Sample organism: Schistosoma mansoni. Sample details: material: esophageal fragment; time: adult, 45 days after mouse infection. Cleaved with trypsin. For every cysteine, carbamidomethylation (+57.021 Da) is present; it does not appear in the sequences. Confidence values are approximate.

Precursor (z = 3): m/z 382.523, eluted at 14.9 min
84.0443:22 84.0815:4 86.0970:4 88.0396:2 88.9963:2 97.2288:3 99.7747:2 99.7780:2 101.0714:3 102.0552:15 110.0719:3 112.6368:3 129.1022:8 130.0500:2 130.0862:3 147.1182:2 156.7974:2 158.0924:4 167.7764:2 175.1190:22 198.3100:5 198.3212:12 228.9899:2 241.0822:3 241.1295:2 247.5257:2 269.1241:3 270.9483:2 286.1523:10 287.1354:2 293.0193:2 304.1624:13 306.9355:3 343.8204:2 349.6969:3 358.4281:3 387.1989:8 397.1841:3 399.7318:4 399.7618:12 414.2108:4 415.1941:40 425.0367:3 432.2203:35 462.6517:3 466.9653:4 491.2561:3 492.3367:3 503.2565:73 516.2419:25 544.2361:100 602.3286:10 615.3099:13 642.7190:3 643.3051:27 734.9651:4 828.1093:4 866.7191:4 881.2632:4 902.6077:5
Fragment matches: 175.12 y1; 304.16 y2; 432.22 y3; 503.26 y4; 602.33 y5; 286.15 b2; 415.19 b3; 544.24 b4; 643.31 b5; 158.09 y1-17; 287.14 y2-17; 414.21 y3-18; 269.12 b2-17; 397.18 b3-18; 387.20 a3; 516.24 a4; 615.31 a5; 84.04 imm(E-18); 101.07 imm(Q); 102.06 imm(E)
Suggested sequence: REEEVAQER (0.99)
PTMs: none | Molecular formula: C45H76N16O19 | Calculated monoisotopic mass: 1144.5473 Da | Measured neutral mass: 1144.547 Da